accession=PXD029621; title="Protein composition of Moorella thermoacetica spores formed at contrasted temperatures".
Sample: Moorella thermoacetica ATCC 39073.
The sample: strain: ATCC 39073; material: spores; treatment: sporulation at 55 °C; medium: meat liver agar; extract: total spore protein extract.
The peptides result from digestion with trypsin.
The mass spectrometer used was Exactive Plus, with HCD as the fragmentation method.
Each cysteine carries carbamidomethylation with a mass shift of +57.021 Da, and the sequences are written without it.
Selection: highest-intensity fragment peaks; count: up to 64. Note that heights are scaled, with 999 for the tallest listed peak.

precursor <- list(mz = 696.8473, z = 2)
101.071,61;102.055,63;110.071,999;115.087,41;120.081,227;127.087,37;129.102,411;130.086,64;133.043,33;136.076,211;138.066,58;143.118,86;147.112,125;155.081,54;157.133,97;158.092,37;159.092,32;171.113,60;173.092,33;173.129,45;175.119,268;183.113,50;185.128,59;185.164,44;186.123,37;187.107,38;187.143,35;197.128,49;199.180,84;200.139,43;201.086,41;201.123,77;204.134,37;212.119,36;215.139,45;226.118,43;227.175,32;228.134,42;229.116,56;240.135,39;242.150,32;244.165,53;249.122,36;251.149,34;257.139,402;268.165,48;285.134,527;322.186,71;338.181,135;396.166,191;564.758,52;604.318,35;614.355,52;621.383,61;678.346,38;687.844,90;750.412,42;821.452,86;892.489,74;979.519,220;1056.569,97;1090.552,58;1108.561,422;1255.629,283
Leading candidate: HFESAAEVSLFR
Reliability: confident
Modifications: none
Molecular formula: C63H93N17O19
Calculated monoisotopic mass: 1391.6834 Da
Backbone bonds with an ion: 8 of 11
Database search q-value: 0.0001
Order taken from the database: E7-L10
Identified fragments:
101.071,61 [?];102.055,63 [Imm-E];110.071,999 [Imm-H];115.087,41 [?];120.081,227 [Imm-F];127.087,37 [?];129.102,411 [?];130.086,64 [?];133.043,33 [?];136.076,211 [?];138.066,58 [?];143.118,86 [?];147.112,125 [?];155.081,54 [?];157.133,97 [?];158.092,37 [y1-NH3];159.092,32 [?];171.113,60 [?];173.092,33 [int AE-CO];173.129,45 [int SL-CO];175.119,268 [y1];183.113,50 [int SL-H2O];185.128,59 [?];185.164,44 [?];186.123,37 [?];187.107,38 [int VS];187.143,35 [?];197.128,49 [?];199.180,84 [?];200.139,43 [?];201.086,41 [int AE];201.123,77 [int SL];204.134,37 [?];212.119,36 [?];215.139,45 [?];226.118,43 [?];227.175,32 [?];228.134,42 [?];229.116,56 [int EV];240.135,39 [?];242.150,32 [?];244.165,53 [?];249.122,36 [?];251.149,34 [?];257.139,402 [a2];268.165,48 [?];285.134,527 [b2];322.186,71 [y2];338.181,135 [?];396.166,191 [b3-H2O];564.758,52 [?];604.318,35 [?];614.355,52 [?];621.383,61 [?];678.346,38 [?];687.844,90 [prec-H2O 2+];750.412,42 [y6];821.452,86 [y7];892.489,74 [y8];979.519,220 [y9];1056.569,97 [?];1090.552,58 [y10-H2O];1108.561,422 [y10];1255.629,283 [y11]